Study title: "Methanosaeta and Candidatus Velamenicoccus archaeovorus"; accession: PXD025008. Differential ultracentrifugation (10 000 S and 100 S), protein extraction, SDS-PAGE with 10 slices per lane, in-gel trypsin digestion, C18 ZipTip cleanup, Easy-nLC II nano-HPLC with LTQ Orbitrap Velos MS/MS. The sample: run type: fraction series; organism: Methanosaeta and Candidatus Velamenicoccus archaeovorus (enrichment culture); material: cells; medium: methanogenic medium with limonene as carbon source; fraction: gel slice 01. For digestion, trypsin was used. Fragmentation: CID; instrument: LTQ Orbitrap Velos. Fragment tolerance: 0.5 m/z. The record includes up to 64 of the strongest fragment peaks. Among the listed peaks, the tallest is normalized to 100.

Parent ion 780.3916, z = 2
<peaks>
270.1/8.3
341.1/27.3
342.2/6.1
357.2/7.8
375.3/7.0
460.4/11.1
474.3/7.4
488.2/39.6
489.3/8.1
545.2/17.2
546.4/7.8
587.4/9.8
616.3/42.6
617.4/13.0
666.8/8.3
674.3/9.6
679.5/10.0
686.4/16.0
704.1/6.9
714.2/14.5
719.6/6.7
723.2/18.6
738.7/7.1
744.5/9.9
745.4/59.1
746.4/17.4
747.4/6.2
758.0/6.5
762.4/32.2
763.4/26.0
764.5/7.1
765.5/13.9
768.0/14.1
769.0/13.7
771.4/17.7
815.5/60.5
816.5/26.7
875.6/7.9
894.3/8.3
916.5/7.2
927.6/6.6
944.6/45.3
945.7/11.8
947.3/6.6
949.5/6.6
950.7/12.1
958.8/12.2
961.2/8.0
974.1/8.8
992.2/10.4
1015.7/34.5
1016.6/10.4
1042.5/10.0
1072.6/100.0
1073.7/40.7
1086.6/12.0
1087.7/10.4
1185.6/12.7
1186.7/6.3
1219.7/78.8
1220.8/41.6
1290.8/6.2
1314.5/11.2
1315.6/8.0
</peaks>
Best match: DPGAFGAEPMIVEVK
Assignment confidence: high, 99%
Elemental formula: C70H110N16O22S; Theoretical neutral mass: 1558.7701 Da; Error: -1.0 ppm; Bond coverage: 10 of 14; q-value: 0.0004; Neutral mass: 1558.769 Da; Order taken from the database: P2-G3, P9-M10, E13-K15
Annotation:
y3: 375.3
y4: 474.3
y5: 587.4
y7: 815.5
y8: 944.6
y9: 1015.7
y10: 1072.6
y11: 1219.7
y12: 1290.8
y14++: 723.2
b3: 270.1
b4: 341.1
b5: 488.2
b6: 545.2
b7: 616.3
b8: 745.4
b11: 1086.6
b12: 1185.6
y3-H2O: 357.2
y8-NH3: 927.6
a5: 460.4
parent-H2O++: 771.4
b5 M+1: 489.3
b7 M+1: 617.4
b8 M+1: 746.4
y7 M+1: 816.5
y8 M+1: 945.7
y9 M+1: 1016.6
y10 M+1: 1073.7
b11 M+1: 1087.7
b12 M+1: 1186.7
y11 M+1: 1220.8